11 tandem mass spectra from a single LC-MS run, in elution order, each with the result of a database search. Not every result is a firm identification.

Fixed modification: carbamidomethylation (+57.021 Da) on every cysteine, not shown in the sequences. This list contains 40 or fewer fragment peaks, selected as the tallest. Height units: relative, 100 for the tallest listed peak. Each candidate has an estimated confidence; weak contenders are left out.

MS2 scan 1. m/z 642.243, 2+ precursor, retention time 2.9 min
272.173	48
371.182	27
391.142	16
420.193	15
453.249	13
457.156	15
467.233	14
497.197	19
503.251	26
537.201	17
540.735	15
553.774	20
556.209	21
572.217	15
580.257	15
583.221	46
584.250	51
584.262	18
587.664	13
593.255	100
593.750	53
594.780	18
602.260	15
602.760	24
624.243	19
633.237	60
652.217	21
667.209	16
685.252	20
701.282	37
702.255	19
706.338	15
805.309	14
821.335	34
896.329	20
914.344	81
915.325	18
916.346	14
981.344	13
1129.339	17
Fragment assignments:
  272.17 y2+
  583.22 y5+
  821.34 y7+
  981.34 y8+
  914.34 b9-H3PO4+
  593.26 precursor-H3PO4++
  633.24 precursor-H2O++
Match: SSQCHTGSS(ph)PR - medium, 80%; else SSQCHT(ph)GSSPR - very low, 5%
Protein: NF-kappa-B-repressing factor (NKRF, O15226)

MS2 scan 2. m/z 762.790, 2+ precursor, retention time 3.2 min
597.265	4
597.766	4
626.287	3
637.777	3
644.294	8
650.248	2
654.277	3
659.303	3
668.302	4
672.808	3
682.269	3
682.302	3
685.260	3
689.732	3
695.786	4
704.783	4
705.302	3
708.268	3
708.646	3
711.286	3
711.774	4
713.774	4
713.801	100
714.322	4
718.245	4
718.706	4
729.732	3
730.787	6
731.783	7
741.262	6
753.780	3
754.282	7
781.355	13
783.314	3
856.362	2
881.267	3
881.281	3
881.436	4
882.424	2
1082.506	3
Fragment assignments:
  644.29 y6+
  781.36 y7+
  881.28 b7+
  689.73 b12++
  626.29 y6-H2O+
  597.27 y11-NH3++
  783.31 b7-H3PO4+
  713.80 precursor-H3PO4++
  730.79 precursor-CH4SO++
  753.78 precursor-H2O++
  754.28 precursor-NH3++
  597.77 y11-NH3++ M+1
Match: M(ox)S(ph)QDSVHHTSGDK - low, 45%; else M(ox)SQDS(ph)VHHTSGDK - low, 40%
Protein: Src kinase-associated phosphoprotein 2 (SKAP2, O75563)

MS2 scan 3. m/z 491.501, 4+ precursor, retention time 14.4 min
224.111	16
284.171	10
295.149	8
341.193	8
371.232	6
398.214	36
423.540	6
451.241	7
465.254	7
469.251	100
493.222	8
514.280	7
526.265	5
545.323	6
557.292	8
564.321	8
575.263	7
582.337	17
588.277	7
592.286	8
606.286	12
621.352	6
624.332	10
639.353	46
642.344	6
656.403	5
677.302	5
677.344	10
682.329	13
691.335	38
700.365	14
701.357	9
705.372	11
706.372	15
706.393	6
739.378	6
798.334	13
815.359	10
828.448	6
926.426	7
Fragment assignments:
  284.17 y2+
  341.19 y3+
  398.21 y4+
  469.25 y5+
  582.34 y6+
  639.35 y7+
  798.33 b7+
  926.43 b8+
  606.29 b11++
  691.34 b13++
  700.37 b7-H3PO4+
  828.45 b8-H3PO4+
  557.29 b11-H3PO4++
  642.34 b13-H3PO4++
  682.33 b13-H2O++
  739.38 b14-NH3++
Match: KKSSS(ph)EAKPTSLGLAGGHK - very low, 35%; else KKSS(ph)SEAKPTSLGLAGGHK - very low, 30%; else KKS(ph)SSEAKPTSLGLAGGHK - very low, 30%
Protein: Protein capicua homolog (CIC, Q96RK0)

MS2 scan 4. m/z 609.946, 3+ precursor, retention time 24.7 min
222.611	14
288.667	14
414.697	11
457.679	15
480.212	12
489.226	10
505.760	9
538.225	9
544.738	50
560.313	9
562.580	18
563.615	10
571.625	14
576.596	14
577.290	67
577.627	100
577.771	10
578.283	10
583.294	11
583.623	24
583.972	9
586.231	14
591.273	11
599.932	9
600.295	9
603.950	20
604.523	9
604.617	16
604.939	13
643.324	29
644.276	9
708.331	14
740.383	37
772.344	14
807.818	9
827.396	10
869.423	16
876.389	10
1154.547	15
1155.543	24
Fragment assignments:
  643.32 y5+
  740.38 y6+
  869.42 y7+
  1154.55 y10+
  577.77 y10++
  414.70 b7++
  480.21 b8++
  544.74 b9++
  288.67 b5-H3PO4++
  577.29 precursor-H3PO4+++
  603.95 precursor-H2O+++
  577.63 precursor-H3PO4+++ M+1
Match: RPPRS(ph)PGMEPPFSHR - fairly high, 90%
Matched intensity: 52%
Bonds covered: 5 of 14
Protein: Telomerase protein component 1 (TEP1, Q99973)
Order not shown by the fragments: R1-S5, P6-G7, P11-R15

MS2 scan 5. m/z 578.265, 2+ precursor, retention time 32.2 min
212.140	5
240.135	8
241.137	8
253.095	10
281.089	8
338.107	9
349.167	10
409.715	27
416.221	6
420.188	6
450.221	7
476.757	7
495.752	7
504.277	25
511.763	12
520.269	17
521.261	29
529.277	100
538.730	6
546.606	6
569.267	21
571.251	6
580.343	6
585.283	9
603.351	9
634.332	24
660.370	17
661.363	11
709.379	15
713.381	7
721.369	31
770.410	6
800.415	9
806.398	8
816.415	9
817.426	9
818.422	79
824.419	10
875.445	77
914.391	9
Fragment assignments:
  349.17 y3+
  450.22 y4+
  521.26 y5+
  634.33 y6+
  721.37 y7+
  818.42 y8+
  409.72 y8++
  875.45 y9+
  281.09 b2+
  338.11 b3+
  800.42 y8-H2O+
  240.14 b3-H3PO4+
  709.38 b8-H3PO4+
  824.42 b9-H3PO4+
  476.76 b10-H3PO4++
  253.10 a2+
  529.28 precursor-H3PO4++
  569.27 precursor-H2O++
  585.28 int PSLATD
Match: S(ph)LGPSLATDKS - high, 99%
Matched intensity: 71%
Bonds covered: 7 of 10
Protein: Thioredoxin-related transmembrane protein 1 (TMX1, Q9H3N1)
Order not shown by the fragments: S1-L2, D9-S11

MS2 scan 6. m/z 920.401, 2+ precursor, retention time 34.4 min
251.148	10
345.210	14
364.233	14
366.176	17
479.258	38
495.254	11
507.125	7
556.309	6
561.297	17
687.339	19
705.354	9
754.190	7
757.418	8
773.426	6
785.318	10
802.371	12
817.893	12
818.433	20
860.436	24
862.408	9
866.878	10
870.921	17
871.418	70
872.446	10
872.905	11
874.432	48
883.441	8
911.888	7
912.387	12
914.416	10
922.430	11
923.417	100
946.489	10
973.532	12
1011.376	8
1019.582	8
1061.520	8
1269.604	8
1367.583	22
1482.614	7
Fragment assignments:
  345.21 y3+
  773.43 y7+
  860.44 y8+
  973.53 y9+
  507.13 b4+
  754.19 b6+
  871.42 precursor-H3PO4++
  911.89 precursor-NH3++
  912.39 precursor-NH3++ M+1
Match: S(ph)HSDSCILSSNNLPTK - medium, 80%; else SHS(ph)DSCILSSNNLPTK - very low, 10%
Protein: C2 domain-containing protein 3 (C2CD3, Q4AC94)

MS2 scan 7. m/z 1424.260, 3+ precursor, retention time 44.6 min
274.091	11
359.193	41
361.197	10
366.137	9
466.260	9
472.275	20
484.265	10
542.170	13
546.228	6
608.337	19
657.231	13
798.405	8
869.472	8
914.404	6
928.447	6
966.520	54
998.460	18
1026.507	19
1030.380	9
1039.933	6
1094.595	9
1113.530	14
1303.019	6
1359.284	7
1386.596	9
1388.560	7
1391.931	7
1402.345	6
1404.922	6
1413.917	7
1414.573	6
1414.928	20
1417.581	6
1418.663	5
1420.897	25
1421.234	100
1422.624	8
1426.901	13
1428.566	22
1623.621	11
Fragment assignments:
  359.19 y3+
  472.28 y4+
  869.47 y8+
  966.52 y9+
  1094.60 y10+
  466.26 b5+
  798.41 b9+
  1026.51 b11+
  1113.53 b12+
  1417.58 y26-H3PO4++
  608.34 int PPNSVL
Match: APTPVSASSEVSPESQEDSET(ph)PAEEDSGS(ph)EQPPNSVLPDK - very low, 15%; else APTPVSASSEVSPESQEDS(ph)ET(ph)PAEEDSGSEQPPNSVLPDK - very low, 10%; else APTPVSASSEVSPES(ph)QEDSET(ph)PAEEDSGSEQPPNSVLPDK - very low, 10%; else APTPVSASSEVSPES(ph)QEDS(ph)ETPAEEDSGSEQPPNSVLPDK - very low, 10%

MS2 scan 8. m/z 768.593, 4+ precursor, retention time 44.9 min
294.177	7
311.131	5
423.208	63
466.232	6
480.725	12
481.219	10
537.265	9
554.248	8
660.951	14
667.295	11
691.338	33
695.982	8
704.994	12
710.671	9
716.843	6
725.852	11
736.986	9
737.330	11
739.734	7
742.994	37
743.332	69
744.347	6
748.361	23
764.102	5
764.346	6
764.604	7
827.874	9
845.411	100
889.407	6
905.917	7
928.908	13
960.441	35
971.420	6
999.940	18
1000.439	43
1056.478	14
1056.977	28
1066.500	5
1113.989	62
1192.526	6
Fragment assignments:
  294.18 y2+
  466.23 y4+
  537.27 y5+
  691.34 y7+
  748.36 y8+
  845.41 y9+
  423.21 y9++
  960.44 y10+
  480.73 y10++
  725.85 b12++
  971.42 b17++
  999.94 b18++
  1056.48 b19++
  1113.99 b20++
  742.99 b20+++
  716.84 b12-H2O++
  764.10 precursor-H2O++++
  764.35 precursor-NH3++++
  743.33 b20+++ M+1
  764.60 precursor-NH3++++ M+1
  1000.44 b18++ M+1
  1056.98 b19++ M+1
Match: GHQVHKS(ph)WPLSISDSDSGLDPGPGAGDFK - medium, 65%; else GHQVHKSWPLS(ph)ISDSDSGLDPGPGAGDFK - very low, 15%; else GHQVHKSWPLSIS(ph)DSDSGLDPGPGAGDFK - very low, 5%
Protein: Rho GTPase-activating protein 45 (ARHGAP45, Q92619)

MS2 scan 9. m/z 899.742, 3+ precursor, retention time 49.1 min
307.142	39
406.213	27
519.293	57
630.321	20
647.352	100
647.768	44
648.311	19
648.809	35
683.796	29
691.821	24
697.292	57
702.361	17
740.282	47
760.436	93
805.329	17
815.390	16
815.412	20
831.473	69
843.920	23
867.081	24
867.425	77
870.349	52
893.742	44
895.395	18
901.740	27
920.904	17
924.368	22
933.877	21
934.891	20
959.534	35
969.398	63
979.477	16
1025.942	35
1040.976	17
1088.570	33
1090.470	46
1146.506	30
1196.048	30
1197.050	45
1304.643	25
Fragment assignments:
  307.14 y2+
  406.21 y3+
  519.29 y4+
  647.35 y5+
  760.44 y6+
  831.47 y7+
  959.53 y8+
  1088.57 y9+
  1304.64 y11+
  702.36 y12++
  815.41 y14++
  843.92 y15++
  979.48 y18++
  740.28 b6+
  924.37 b8+
  647.77 b12++
  697.29 b13++
  805.33 b15++
  933.88 b17++
  969.40 b18++
  1025.94 b19++
  1146.51 b21++
  1196.05 b22++
  630.32 y5-NH3+
  648.31 b13-H3PO4++
  691.82 b14-H3PO4++
  1040.98 b20-H3PO4++
  867.08 precursor-H3PO4+++
  893.74 precursor-H2O+++
Match: S(ph)LSDKEPSSGPEVSEEQALQLVCK - low, 50%; else SLS(ph)DKEPSSGPEVSEEQALQLVCK - low, 45%
Protein: Ubiquitin conjugation factor E4 B (UBE4B, O95155)

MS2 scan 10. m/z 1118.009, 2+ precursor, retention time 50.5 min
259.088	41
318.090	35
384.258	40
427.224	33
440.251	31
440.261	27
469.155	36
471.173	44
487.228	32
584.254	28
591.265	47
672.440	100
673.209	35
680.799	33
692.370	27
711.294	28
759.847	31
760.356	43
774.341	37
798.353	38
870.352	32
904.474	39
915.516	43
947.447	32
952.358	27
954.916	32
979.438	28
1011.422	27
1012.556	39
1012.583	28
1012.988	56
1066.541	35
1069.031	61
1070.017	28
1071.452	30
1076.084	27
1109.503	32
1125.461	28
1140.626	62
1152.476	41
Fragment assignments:
  672.44 y6+
  915.52 y9+
  1012.58 y10+
  1140.63 y11+
  427.22 b4+
  384.26 y3-NH3+
  1125.46 b11-H3PO4+
  1069.03 precursor-H3PO4++
  1109.50 precursor-NH3++
Match: LPTDAS(ph)EDADQPAGDSAILLR - fairly high, 85%
Matched intensity: 29%
Bonds covered: 5 of 20
Protein: Coiled-coil domain-containing protein 22 (CCDC22, O60826)
Order not shown by the fragments: L1-D4, A5-D10, A13-D15, S16-R21

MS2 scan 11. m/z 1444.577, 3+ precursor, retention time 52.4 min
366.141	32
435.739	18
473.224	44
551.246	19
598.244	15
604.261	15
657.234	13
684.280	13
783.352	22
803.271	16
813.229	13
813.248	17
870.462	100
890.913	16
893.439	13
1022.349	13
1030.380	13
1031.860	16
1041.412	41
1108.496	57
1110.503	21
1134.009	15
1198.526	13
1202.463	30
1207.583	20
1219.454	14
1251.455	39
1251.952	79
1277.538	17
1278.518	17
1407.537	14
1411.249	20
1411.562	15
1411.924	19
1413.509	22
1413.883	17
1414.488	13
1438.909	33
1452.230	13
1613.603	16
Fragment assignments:
  870.46 y8+
  435.74 y8++
  1108.50 y10+
  1207.58 y11+
  783.35 y14++
  813.25 b6+
  1278.52 b23-H3PO4++
  1411.92 precursor-H3PO4+++
  1438.91 precursor-NH3+++
Match: HTS(ph)DYEDTDTEGGAYTDQELDETLNDEVGT(ph)PPESAITR - very low, 35%; else HT(ph)SDYEDTDTEGGAYTDQELDETLNDEVGT(ph)PPESAITR - very low, 15%

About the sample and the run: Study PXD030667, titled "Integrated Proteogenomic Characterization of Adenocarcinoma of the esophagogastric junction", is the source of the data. Origin (species): Homo sapiens. Digestion protease: trypsin. MS used: autoflex.